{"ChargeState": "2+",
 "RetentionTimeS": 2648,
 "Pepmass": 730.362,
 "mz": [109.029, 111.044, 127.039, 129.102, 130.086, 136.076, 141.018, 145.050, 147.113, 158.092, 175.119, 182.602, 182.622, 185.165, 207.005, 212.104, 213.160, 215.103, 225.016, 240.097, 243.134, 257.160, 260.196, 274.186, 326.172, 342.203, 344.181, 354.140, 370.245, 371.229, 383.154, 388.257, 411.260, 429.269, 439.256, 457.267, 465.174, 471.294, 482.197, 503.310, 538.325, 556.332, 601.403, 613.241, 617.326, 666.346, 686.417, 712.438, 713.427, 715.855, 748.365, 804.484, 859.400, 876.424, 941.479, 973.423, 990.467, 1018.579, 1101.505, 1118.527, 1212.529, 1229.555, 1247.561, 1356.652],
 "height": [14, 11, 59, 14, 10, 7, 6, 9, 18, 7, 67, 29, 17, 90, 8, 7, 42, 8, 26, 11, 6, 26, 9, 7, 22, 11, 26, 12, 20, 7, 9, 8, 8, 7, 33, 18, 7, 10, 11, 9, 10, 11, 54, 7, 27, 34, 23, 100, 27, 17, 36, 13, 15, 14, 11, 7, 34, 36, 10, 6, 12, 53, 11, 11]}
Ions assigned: 147.113 is y1+ +K; 260.196 is y2+ +L; 388.257 is y3+ +Q; 617.326 is y5+ +ND; 748.365 is y6+ +M; 876.424 is y7+ +Q; 990.467 is y8+ +N; 1118.527 is y9+ +Q; 1247.561 is y10+ +T(fo); 213.160 is b2+ +IV; 342.203 is b3+ +T(fo); 129.102 is y1-H2O+; 130.086 is y1-NH3+; 370.245 is y3-H2O+; 371.229 is y3-NH3+; 859.400 is y7-NH3+; 1101.505 is y9-NH3+; 1229.555 is y10-H2O+; 185.165 is a2+
Candidate sequences:
1) IVT(fo)QNQMNDQLK (prob. 0.90)
Monoisotopic mass: 1458.7137 Da | Bonds covered: 9 of 11 | Protein match: Putative tetratricopeptide repeat domain protein (PBR_1916, D8DZ11) | Residues: 71-82 | Measured neutral mass: 1458.709 Da

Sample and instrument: The specimen is from Segatella baroniae B14. The peptides result from digestion with trypsin. Spectra from Q Exactive HF, fragmentation method HCD.